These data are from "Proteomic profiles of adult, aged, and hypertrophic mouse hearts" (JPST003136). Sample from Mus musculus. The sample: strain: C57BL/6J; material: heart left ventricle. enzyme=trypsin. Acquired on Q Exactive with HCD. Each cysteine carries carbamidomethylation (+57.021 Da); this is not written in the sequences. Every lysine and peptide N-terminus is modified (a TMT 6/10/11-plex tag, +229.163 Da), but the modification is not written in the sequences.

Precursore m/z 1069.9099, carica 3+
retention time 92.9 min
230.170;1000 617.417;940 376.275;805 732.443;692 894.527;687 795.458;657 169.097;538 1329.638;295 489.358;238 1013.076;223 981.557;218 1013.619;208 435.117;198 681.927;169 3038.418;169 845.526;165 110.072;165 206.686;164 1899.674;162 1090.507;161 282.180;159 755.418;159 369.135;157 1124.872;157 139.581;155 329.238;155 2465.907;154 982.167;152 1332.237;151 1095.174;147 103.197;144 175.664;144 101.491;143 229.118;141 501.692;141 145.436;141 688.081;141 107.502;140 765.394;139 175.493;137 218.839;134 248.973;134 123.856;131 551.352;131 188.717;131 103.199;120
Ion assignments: 376.275: y1, 489.358: y2, 617.417: y4, 732.443: y5, 845.526: y6, 1013.619: y8, 329.238: b1, 795.458: b5, 894.527: b6, 981.557: b7, 169.097: int. PA, 229.118: int. IN[Deamidated], 282.180: int. PAI, 230.170: tag ion
Matches:
1. VVGYFVSGCDPTIM[Oxidation]GIGPVPAIN[Deamidated]GALK, 0.90
PTMs: oxidation on M14 and deamidation on N23
Molecular formula: C140[13C]8H237N31[15N]2O41S2
Precursor error: -1.5 ppm
From protein: 3-ketoacyl-CoA thiolase, mitochondrial (Acaa2, Q8BWT1)
Residues: 279-305
Measured neutral mass: 3206.708 Da
Order not fixed by the main ion series: V2-F5, G8-V19, P20-A21, G24-A25